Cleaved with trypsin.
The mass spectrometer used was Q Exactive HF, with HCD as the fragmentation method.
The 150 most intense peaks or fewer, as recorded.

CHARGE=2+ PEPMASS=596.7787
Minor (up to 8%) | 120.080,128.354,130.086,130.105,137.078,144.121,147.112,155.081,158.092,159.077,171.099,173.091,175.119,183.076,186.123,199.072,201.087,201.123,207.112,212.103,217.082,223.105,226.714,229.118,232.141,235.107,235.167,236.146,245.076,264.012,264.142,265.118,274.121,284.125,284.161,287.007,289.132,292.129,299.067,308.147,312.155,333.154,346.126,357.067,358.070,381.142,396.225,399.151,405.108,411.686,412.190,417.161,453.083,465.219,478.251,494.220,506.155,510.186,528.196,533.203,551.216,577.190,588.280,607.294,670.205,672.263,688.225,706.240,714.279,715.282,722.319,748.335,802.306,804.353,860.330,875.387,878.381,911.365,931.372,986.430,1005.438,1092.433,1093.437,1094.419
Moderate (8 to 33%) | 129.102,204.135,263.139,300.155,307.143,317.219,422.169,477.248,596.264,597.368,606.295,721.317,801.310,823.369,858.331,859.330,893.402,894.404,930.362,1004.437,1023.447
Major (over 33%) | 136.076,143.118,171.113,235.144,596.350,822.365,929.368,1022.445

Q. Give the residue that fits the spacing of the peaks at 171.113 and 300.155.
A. A residue mass of 129.043, that of glutamate (E), matches the observed gap of 129.042.

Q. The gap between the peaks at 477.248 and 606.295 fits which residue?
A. The separation is 129.047, consistent with glutamate (E) at residue mass 129.043.

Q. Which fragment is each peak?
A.
129.102 → y1-H2O
130.086 → y1-NH3
130.105 → y1-H2O isotope
143.118 → a2
144.121 → a2 isotope
147.112 → y1
155.081 → int(AT-H2O)
171.113 → b2
173.091 → int(AT)
183.076 → int(EA-H2O)
186.123 → y2-H2O
199.072 → int(TD-H2O)
201.087 → int(EA)
201.123 → int(VE-CO)
204.135 → y2
217.082 → int(TD)
229.118 → int(VE)
245.076 → int(DE)
274.121 → int(C[Carbamidomethyl]L)
300.155 → b3
317.219 → y3
346.126 → int(TDE)
405.108 → int(DEC[Carbamidomethyl])
411.686 → y7++
412.190 → y7++ isotope
417.161 → int(EATD)
477.248 → y4
478.251 → y4 isotope
506.155 → int(TDEC[Carbamidomethyl])
588.280 → y5-H2O
606.295 → y5
607.294 → y5 isotope
721.317 → y6
722.319 → y6 isotope
804.353 → y7-H2O
822.365 → y7
823.369 → y7 isotope
858.331 → b8-H2O
859.330 → b8-H2O isotope
860.330 → b8-H2O 2nd isotope
875.387 → y8-H2O
893.402 → y8
894.404 → y8 isotope
1004.437 → y9-H2O
1005.438 → y9-H2O isotope
1022.445 → y9
1023.447 → y9 isotope

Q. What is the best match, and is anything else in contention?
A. AVEATDEC[Carbamidomethyl]LGK (very strong)

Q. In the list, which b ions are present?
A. b2 and b3.

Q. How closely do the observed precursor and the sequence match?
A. The calculated value is m/z 596.7794, and the resulting error is -1.1 ppm.

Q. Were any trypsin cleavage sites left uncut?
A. The peptide contains none.